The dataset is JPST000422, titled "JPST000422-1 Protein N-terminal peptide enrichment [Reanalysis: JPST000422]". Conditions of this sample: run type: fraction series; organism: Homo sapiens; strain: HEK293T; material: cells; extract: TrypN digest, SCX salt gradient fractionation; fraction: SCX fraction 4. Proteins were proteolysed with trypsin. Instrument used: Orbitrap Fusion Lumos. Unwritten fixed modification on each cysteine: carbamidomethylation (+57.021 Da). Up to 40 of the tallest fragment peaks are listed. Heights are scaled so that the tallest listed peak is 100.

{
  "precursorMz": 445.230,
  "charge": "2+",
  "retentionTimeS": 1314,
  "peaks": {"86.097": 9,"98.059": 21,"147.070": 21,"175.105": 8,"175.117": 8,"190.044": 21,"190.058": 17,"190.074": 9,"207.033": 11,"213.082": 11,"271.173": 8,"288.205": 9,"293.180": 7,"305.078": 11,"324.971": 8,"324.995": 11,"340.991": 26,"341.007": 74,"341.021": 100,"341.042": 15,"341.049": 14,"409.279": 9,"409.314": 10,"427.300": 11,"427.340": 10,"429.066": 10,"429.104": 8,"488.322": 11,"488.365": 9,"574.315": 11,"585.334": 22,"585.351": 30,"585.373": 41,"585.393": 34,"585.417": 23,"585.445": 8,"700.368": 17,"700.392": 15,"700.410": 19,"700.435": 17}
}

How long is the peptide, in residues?
The peptide has 7 residues.

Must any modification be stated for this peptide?
Yes. Modification entry: acetylation on the N-terminus and oxidation on M1.

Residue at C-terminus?
R, arginine.

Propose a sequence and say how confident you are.
[Acetyl]-M[Oxidation]DPSLLR
Estimated confidence: firm, 99%

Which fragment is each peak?
y1 (175.12), y2 (288.21), y4 (488.32), y5 (585.37), y5++ (293.18), y6 (700.39), b1 (190.06), b2 (305.08), y2-NH3 (271.17), immonium L/I (86.10)